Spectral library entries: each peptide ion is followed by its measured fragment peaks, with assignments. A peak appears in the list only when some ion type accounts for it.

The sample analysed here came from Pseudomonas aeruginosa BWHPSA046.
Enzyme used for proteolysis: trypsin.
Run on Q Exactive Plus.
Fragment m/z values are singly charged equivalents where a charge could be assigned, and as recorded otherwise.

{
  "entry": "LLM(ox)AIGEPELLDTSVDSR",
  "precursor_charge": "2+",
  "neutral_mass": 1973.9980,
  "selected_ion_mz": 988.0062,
  "mz": [1601.800, 1530.767, 1417.680, 1399.666, 1360.655, 1342.661, 1231.617, 1213.599, 1134.563, 1005.525, 970.485, 892.437, 779.355, 744.402, 726.388, 716.402, 680.397, 664.326, 615.351, 563.281, 558.334, 551.354, 530.337, 494.335, 445.248, 417.253, 389.185, 377.180, 374.211, 332.164, 310.215, 262.151, 261.125, 227.176, 219.080, 199.181, 191.086, 175.119],
  "h": [160, 96, 881, 39, 128, 24, 999, 12, 17, 61, 27, 67, 67, 42, 14, 17, 50, 127, 25, 24, 58, 18, 65, 22, 324, 40, 28, 28, 158, 144, 12, 169, 35, 41, 68, 21, 17, 22],
  "ion": ["y15", "y14", "y13", "y13-H2O", "y12", "y12-H2O", "y11", "y11-H2O", "y10", "y9", "b9", "y8", "y7", "b7", "b7-H2O", "a7", "b7-CH4SO", "y6", "b6", "y5", "b5", "b6-CH4SO", "a5", "b5-CH4SO", "b4", "a4", "internal M(ox)AIG", "y3", "b3", "internal LM(ox)A", "b3-CH4SO", "y2", "internal LM(ox)", "b2", "internal M(ox)A", "a2", "internal M(ox)A-CO", "y1"]
}
Reliability: 99%